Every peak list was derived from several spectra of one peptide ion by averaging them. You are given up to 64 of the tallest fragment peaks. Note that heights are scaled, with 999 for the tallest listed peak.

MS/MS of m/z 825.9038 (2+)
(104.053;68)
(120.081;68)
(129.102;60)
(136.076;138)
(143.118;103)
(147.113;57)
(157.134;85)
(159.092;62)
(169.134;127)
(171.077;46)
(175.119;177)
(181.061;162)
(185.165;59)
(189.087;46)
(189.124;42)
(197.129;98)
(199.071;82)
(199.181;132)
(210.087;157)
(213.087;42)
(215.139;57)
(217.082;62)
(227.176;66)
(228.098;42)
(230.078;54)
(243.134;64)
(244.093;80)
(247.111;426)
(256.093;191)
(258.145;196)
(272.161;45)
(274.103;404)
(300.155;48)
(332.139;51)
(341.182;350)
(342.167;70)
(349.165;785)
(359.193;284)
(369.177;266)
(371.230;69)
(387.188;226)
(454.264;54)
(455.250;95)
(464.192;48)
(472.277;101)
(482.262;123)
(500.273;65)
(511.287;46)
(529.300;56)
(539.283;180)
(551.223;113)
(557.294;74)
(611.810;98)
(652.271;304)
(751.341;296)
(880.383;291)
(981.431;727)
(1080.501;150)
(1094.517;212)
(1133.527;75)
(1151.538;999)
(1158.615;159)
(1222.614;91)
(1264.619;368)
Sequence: ESGLLGLTEVTSDC[Propionamide]R, probability 0.99
Theoretical neutral mass: 1649.7931 Da
Peak labels:
mz,ion
175.119,y1
189.087,a2
197.129,internal-LT-H2O
199.071,b2-H2O
199.181,internal-LL-CO
215.139,internal-LT
217.082,b2
227.176,internal-LL
256.093,b3-H2O
258.145,internal-SGL
272.161,internal-GLT
274.103,b3
332.139,y2-NH3
349.165,y2
359.193,a4
369.177,b4-H2O
371.230,internal-SGLL
387.188,b4
464.192,y3
472.277,a5
482.262,b5-H2O
500.273,b5
529.300,a6
539.283,b6-H2O
551.223,y4
557.294,b6
652.271,y5
751.341,y6
880.383,y7
981.431,y8
1094.517,y9
1133.527,y10-H2O
1151.538,y10
1264.619,y11

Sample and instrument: Taxon: Escherichia coli. Peptides were fragmented with HCD.